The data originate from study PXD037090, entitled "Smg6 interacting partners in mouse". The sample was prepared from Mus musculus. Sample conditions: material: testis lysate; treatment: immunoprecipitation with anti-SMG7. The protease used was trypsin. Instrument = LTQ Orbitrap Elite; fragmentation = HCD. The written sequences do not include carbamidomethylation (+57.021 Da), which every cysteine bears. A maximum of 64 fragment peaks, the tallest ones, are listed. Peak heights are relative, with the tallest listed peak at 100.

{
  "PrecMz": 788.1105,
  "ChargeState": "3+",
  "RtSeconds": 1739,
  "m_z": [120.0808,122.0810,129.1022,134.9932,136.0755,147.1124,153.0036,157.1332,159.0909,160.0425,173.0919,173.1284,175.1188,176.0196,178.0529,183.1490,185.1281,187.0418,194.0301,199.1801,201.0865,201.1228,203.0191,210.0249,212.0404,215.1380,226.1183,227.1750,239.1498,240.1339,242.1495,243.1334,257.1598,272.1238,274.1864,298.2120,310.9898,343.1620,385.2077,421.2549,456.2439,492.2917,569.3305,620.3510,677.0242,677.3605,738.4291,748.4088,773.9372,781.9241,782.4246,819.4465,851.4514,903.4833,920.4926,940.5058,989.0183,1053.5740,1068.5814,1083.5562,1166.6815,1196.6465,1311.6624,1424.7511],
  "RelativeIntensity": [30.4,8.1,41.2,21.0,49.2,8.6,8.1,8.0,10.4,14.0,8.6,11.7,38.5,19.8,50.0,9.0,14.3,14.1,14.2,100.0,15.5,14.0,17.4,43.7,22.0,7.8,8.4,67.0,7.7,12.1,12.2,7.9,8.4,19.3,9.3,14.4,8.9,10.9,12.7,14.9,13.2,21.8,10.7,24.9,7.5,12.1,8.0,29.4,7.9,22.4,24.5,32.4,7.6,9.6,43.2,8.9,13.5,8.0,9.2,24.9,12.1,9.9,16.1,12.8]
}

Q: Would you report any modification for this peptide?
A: Negative.

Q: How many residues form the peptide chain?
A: The peptide has 21 residues.

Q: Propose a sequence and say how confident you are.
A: LLAEAALQKLDLYTAQQAFVR, 99%

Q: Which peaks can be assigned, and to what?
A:
120.0808	imm F
136.0755	imm Y
157.1332	int. LA-CO
173.0919	int. TA
175.1188	y1
185.1281	int. LA
199.1801	a2
201.0865	int. AE
227.1750	b2
242.1495	int. LQ
257.1598	y2-NH3
272.1238	int. AEA
274.1864	y2
298.2120	b3
343.1620	int. AEAA
385.2077	int. LAEA
421.2549	y3
492.2917	y4
569.3305	b6
620.3510	y5
748.4088	y6
819.4465	y7
920.4926	y8
1068.5814	y19(2+)
1083.5562	y9
1166.6815	b11
1196.6465	y10
1311.6624	y11
1424.7511	y12

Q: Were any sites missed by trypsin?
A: After K9; 1 in total.

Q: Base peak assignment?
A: m/z 199.1801 is labelled a2, which refers to the first 2 residues (LL), charge 1+, minus CO.

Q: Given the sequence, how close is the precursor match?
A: The mass error is +1.7 ppm, as the calculated m/z is 788.1092.

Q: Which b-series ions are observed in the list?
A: b2, b3, b6 and b11.